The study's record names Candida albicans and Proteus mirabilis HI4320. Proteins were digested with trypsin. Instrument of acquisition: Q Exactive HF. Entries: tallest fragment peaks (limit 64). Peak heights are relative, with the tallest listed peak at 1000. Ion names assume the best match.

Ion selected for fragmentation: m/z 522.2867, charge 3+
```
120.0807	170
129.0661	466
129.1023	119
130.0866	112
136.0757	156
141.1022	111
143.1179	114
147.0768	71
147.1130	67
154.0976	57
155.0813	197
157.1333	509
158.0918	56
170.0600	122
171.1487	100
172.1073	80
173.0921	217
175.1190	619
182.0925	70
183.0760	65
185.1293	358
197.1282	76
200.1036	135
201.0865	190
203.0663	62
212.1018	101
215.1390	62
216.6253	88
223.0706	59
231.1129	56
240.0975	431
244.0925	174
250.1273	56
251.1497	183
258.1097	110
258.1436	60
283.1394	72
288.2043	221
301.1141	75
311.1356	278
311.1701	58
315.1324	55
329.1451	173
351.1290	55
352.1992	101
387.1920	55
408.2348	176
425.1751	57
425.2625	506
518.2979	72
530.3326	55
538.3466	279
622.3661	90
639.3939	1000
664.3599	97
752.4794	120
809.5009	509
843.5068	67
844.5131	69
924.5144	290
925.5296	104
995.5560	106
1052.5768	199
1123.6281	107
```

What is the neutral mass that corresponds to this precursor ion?
It comes to 1563.838 Da, via (m/z − 1.00728) × 3.

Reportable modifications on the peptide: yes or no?
Modifications to report: none.

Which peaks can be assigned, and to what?
639.3939 is y5+, 175.1190 is y1+, 157.1333 is a2+, 809.5009 is y7+, 425.2625 is y3+, 129.0661 is AG internal, 240.0975 is EQ-H2O internal, 185.1293 is b2+, 924.5144 is y8+, 538.3466 is y4+, 311.1356 is AEQ-H2O internal, 288.2043 is y2+, 173.0921 is AE-CO internal, 1052.5768 is y10+, 201.0865 is AE internal, 251.1497 is IH internal, 408.2348 is y3-NH3+, 244.0925 is GAD internal, 329.1451 is AEQ internal, 200.1036 is QA internal, 752.4794 is y6+, 258.1097 is EQ internal, 1123.6281 is y11+, 995.5560 is y9+, 352.1992 is TIH internal, 622.3661 is y5-NH3+, 172.1073 is QA-CO internal, 197.1282 is IT-H2O internal, 301.1141 is GADG internal, 183.0760 is AE-H2O internal, 215.1390 is IT internal, 158.0918 is y1-NH3+, 315.1324 is AGAD internal

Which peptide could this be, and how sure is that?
{"IAEQAGADGITIHLR": "99%"}

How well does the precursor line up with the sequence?
That is an error of +0.9 ppm, since the calculated m/z is 522.2862.

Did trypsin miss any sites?
The peptide contains none.

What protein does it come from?
Pyridoxine 5'-phosphate synthase (pdxJ, B4F044, Proteus mirabilis), residues 33 to 47.

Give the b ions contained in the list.
b2.